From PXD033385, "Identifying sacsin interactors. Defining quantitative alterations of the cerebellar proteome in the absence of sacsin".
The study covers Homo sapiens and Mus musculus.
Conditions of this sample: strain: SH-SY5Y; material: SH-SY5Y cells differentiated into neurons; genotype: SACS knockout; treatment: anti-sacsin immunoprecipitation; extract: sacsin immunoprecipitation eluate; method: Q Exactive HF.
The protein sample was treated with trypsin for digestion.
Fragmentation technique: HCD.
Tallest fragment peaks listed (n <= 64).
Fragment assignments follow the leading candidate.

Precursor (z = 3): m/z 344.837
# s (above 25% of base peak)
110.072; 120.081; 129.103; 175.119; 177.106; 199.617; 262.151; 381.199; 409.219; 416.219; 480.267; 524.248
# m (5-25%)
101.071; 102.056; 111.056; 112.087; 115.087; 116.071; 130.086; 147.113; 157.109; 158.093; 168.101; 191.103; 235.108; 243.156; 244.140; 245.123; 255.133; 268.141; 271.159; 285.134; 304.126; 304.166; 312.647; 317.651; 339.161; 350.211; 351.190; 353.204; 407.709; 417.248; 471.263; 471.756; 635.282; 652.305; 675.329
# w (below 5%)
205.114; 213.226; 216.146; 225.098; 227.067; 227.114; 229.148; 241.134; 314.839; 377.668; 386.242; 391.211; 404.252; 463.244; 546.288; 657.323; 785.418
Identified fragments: 101.071 = imm Q, 110.072 = imm H, 112.087 = imm R-NH3, 120.081 = imm F, 157.109 = y1-H2O, 158.093 = y1-NH3, 175.119 = y1, 191.103 = b3++, 205.114 = y3++, 216.146 = a2, 225.098 = int SH, 227.114 = b2-NH3, 235.108 = int FS, 244.140 = b2, 245.123 = y2-NH3, 255.133 = b4++, 262.151 = y2, 312.647 = b5++, 317.651 = y5-H2O++, 339.161 = p-NH3+++, 353.204 = a3, 377.668 = b6-NH3++, 381.199 = b3, 391.211 = y3-H2O, 409.219 = y3, 524.248 = y4, 635.282 = y5-NH3, 652.305 = y5
Peptide call: RSHQDFSR
Confidence in the match: firm, 99%
Modifications: none | Monoisotopic mass: 1031.4897 Da | Species: Homo sapiens | Residues the ladder does not order: R1-S2